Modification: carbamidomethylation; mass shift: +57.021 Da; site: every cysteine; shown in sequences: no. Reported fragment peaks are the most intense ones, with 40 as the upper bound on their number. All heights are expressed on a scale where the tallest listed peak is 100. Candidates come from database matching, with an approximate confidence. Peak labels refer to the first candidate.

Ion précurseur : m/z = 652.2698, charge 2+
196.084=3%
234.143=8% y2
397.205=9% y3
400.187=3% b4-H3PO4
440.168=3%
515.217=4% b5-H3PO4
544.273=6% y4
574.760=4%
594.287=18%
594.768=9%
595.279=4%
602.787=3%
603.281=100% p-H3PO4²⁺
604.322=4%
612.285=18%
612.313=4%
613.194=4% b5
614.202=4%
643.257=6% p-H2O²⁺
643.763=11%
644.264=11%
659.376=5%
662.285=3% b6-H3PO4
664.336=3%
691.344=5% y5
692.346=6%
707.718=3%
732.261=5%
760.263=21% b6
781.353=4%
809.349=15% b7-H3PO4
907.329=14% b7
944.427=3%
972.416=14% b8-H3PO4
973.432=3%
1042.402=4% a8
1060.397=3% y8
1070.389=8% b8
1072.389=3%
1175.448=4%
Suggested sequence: RSSS(+79.97)DFFYSK, probability 60%; or RSS(+79.97)SDFFYSK, probability 35%; or RS(+79.97)SSDFFYSK, probability 5%
The peaks do not settle the modification site.
Measured neutral mass: 1302.525 Da

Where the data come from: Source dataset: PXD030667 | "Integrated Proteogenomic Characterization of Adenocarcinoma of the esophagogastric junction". The biological material was derived from Homo sapiens. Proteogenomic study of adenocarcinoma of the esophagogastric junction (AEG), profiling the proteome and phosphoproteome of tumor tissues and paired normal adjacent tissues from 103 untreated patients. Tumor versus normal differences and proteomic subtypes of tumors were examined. Digestion of the proteins employed trypsin. What were the spectra measured on? autoflex.